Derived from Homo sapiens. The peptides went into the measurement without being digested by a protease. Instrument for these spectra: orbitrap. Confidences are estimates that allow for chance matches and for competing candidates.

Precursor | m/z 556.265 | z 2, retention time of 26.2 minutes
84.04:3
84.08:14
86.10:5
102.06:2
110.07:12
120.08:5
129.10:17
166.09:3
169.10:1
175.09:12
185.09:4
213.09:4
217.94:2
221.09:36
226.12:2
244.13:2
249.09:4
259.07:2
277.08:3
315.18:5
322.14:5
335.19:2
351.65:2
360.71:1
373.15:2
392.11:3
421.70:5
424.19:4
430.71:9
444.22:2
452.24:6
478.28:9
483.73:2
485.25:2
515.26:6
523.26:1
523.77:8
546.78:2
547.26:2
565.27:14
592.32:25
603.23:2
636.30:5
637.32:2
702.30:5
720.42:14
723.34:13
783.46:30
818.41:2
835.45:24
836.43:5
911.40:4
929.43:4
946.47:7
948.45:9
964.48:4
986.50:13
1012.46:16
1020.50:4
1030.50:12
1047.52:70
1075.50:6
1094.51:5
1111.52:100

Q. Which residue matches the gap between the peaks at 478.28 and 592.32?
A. That is a gap of 114.04, so it matches asparagine (N) (residue mass 114.04).

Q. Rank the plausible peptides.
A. M(+15.99)EDKNGRFV 0.99

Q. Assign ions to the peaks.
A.
- 84.04: Imm-E-H2O
- 84.08: Imm-K-NH3
- 102.06: Imm-E
- 120.08: Imm-F
- 213.09: b2-CH4SO+
- 249.09: a2+
- 259.07: b2-H2O+
- 277.08: b2+
- 360.71: y6++
- 392.11: b3+
- 424.19: b7++
- 478.28: y4+
- 547.26: prec-H2O++
- 592.32: y5+
- 720.42: y6+
- 818.41: y7-NH3+
- 835.45: y7+
- 946.47: y8-H2O+
- 964.48: y8+
- 1111.52: prec+

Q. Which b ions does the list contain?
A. b2, b3 and b7.

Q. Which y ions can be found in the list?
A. y4, y5, y6, y7 and y8.

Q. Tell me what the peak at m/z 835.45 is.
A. The m/z 835.45 peak is y7+, meaning the last 7 residues (DKNGRFV), charge 1+.